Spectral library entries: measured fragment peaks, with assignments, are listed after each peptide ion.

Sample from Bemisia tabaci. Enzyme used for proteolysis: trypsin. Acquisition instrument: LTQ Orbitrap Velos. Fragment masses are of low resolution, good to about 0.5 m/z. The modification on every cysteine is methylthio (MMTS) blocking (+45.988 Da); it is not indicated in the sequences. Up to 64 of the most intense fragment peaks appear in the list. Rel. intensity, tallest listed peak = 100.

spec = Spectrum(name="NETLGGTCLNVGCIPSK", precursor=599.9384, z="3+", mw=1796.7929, peakList={
    331.50: 18,
    375.51: 4,
    440.39: 9,
    444.51: 4,
    458.37: 6,
    468.19: 6,
    516.16: 6,
    525.20: 7,
    548.31: 5,
    551.95: 5,
    554.43: 4,
    555.52: 6,
    557.42: 4,
    560.74: 12,
    563.18: (5, "y10 2+"),
    564.34: 6,
    565.69: (13, "b11-H2O 2+"),
    566.33: 8,
    572.22: (6, "b6"),
    574.79: (59, "b11 2+"),
    581.37: 12,
    582.30: 17,
    583.38: 6,
    585.38: 4,
    587.67: 7,
    588.31: 12,
    590.51: 11,
    593.33: (8, "y5"),
    650.29: (100, "y6"),
    651.27: (9, "y6 13C"),
    670.88: (10, "y13 2+"),
    673.40: (6, "b7"),
    676.52: 4,
    677.14: 31,
    677.98: 9,
    691.26: 6,
    694.44: 4,
    706.53: 3,
    718.62: 4,
    725.54: 5,
    727.31: (5, "y14 2+"),
    734.43: (18, "b14 2+"),
    736.44: 4,
    749.34: (10, "y7"),
    769.51: 4,
    775.60: 4,
    776.52: 4,
    777.86: (23, "y15 2+"),
    785.72: 7,
    786.72: 7,
    789.36: 5,
    791.81: 4,
    792.67: 6,
    804.29: 5,
    805.27: 4,
    822.28: (8, "b8"),
    841.67: 11,
    842.56: 7,
    863.30: (12, "y8"),
    905.36: 4,
    935.34: (4, "b9"),
    1049.27: (22, "b10"),
    1050.28: (4, "b10 13C"),
    1051.34: 4
})
ID confidence: confident, 99%

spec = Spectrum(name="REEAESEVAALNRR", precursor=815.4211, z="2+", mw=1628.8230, peakList={
    286.24: 2,
    415.38: 2,
    589.41: 4,
    615.28: (5, "b5"),
    633.33: 2,
    664.14: 3,
    672.82: (5, "y12 2+"),
    673.48: 3,
    680.34: 4,
    681.36: 5,
    682.39: 4,
    683.39: 3,
    719.63: 3,
    720.50: 2,
    728.59: (21, "b13 2+ or y13-H2O 2+"),
    729.47: 5,
    734.39: 3,
    737.49: (67, "y13 2+"),
    744.15: 4,
    747.23: 2,
    750.07: 3,
    757.06: 2,
    765.90: 13,
    768.03: 3,
    771.41: 2,
    776.18: 5,
    777.08: 9,
    779.49: 2,
    780.42: 2,
    782.64: 4,
    783.38: 2,
    785.57: 53,
    786.32: 3,
    788.78: 3,
    789.47: 6,
    790.56: 2,
    791.54: 2,
    792.65: 3,
    794.54: 9,
    796.65: 2,
    797.66: 39,
    798.48: 51,
    799.51: 3,
    800.65: 4,
    806.63: (100, "prec-H2O 2+"),
    807.35: (26, "prec-NH3 2+"),
    831.29: (2, "b7"),
    887.42: 5,
    947.26: 3,
    948.28: 3,
    949.22: 2,
    1002.29: 2,
    1015.45: (4, "y9"),
    1215.53: (3, "y11"),
    1299.52: (4, "b12"),
    1326.65: (2, "y12-H2O"),
    1327.49: 2,
    1379.51: 2,
    1413.48: 6,
    1414.47: 5,
    1438.48: (5, "b13-NH3"),
    1439.56: (2, "b13-NH3 13C"),
    1455.47: (19, "b13"),
    1456.49: (13, "b13 13C")
})
ID confidence: confident, 99%